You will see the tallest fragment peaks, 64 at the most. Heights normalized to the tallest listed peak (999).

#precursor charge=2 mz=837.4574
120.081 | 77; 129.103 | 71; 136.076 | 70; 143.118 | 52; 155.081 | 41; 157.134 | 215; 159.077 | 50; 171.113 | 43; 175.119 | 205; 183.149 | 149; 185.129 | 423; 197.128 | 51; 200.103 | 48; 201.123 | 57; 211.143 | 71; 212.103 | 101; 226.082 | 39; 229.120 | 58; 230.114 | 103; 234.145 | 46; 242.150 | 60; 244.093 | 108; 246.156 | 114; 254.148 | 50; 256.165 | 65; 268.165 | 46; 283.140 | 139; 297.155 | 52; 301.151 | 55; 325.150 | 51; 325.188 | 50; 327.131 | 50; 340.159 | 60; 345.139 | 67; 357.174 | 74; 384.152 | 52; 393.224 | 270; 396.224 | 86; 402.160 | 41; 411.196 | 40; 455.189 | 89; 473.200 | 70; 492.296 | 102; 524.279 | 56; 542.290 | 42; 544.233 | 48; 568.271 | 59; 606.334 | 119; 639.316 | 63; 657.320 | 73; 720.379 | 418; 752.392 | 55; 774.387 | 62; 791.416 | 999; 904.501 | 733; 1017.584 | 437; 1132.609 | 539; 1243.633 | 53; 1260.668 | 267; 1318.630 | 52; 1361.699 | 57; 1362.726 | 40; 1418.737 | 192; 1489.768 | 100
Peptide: IAAGTQDLLANNVFAR
Confidence in the match: 0.90
Runners-up: none found
Modifications: none | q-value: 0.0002 | Precursor neutral mass: 1672.900 Da
Interpreted peaks:
175.119	y1
246.156	y2
393.224	y3
492.296	y4
606.334	y5
720.379	y6
791.416	y7
904.501	y8
1017.584	y9
1132.609	y10
1260.668	y11
1418.737	y13
1489.768	y14
185.129	b2
256.165	b3
542.290	b6
657.320	b7
774.387	y7-17
1243.633	y11-17
396.224	b5-18
524.279	b6-18
639.316	b7-18
752.392	b8-18
157.134	a2
159.077	internal-GT
200.103	internal-AAG
201.123	internal-DL-28
212.103	internal-TQ-18
229.120	internal-DL
230.114	internal-TQ
244.093	internal-QD
301.151	internal-AAGT
327.131	internal-TQD-18
345.139	internal-TQD
357.174	internal-QDL
402.160	internal-GTQD
120.081	immonium F

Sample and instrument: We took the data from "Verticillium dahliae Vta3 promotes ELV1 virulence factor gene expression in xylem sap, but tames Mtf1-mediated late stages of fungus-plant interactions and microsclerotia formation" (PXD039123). Material from Verticillium dahliae JR2 was analysed. The sample: strain: JR2; material: mycelium; medium: potato dextrose medium; time: 5 days growth; extract: GFP-Trap pull-down eluate. Digested with trypsin. Instrument of acquisition: Q Exactive HF. The software merged each recognised isotope cluster into one peak at charge 1.